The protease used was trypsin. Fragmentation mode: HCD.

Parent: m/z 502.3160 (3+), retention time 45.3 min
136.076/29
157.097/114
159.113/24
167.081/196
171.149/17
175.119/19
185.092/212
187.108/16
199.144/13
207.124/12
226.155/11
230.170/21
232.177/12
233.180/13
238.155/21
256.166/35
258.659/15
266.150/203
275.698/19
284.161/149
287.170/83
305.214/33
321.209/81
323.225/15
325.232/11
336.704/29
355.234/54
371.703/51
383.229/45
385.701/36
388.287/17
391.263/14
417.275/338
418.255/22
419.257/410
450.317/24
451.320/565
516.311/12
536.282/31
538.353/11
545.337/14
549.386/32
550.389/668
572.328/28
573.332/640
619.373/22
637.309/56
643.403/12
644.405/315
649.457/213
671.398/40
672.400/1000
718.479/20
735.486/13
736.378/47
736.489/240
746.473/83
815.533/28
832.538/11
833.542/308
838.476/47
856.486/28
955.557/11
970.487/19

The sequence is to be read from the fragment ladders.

The precursor m/z of 502.3160 at charge 3+ translates to a neutral mass of 1503.926 Da.

y series (read from the C-terminus; start 19.018, water plus a proton):
y1 451.320: +432.302 = K(+304.21)
y2 550.389: +99.069 = V
y3 649.457: +99.068 = V
y4 736.489: +87.032 = S
y5 833.542: +97.053 = P
What is left from the last y ion to MH+: 671.39 = a gap that this step does not resolve

From the N-terminus, the b series, with one proton (1.007) as its origin:
b1 419.257: +418.250 = N with the terminal +304.21
b2 516.311: +97.054 = P
b3 573.332: +57.021 = G
b4 672.400: +99.068 = V
b6 856.486: +184.086 = a gap that could be P + S
b7 955.557: +99.071 = V
Remaining mass between the last b ion and MH+ - H2O: 531.37 = a gap that could be K(+304.21) + V

With a calculated mass of 1503.927 Da, [TMTpro]-NPGVPSVVK[TMTpro] is the matched peptide.

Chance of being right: 99%
What each peak is:
m/z 451.320: y1 +K[TMTpro]
m/z 550.389: y2 +V
m/z 275.698: y2(2+)
m/z 649.457: y3 +V
m/z 325.232: y3(2+)
m/z 736.489: y4 +S
m/z 833.542: y5 +P
m/z 417.275: y5(2+)
m/z 419.257: b1 +[TMTpro]-N
m/z 516.311: b2 +P
m/z 573.332: b3 +G
m/z 672.400: b4 +V
m/z 856.486: b6 +PS
m/z 955.557: b7 +V
m/z 718.479: y4-H2O
m/z 815.533: y5-H2O
m/z 838.476: b6-H2O
m/z 391.263: a1
m/z 545.337: a3
m/z 644.405: a4
m/z 157.097: int GV
m/z 159.113: int SV-CO
m/z 167.081: int PS-H2O
m/z 171.149: int VV-CO
m/z 185.092: int PS
m/z 187.108: int SV
m/z 199.144: int VV
m/z 266.150: int VPS-H2O
m/z 284.161: int VPS
m/z 383.229: int VPSV
m/z 305.214: whole tag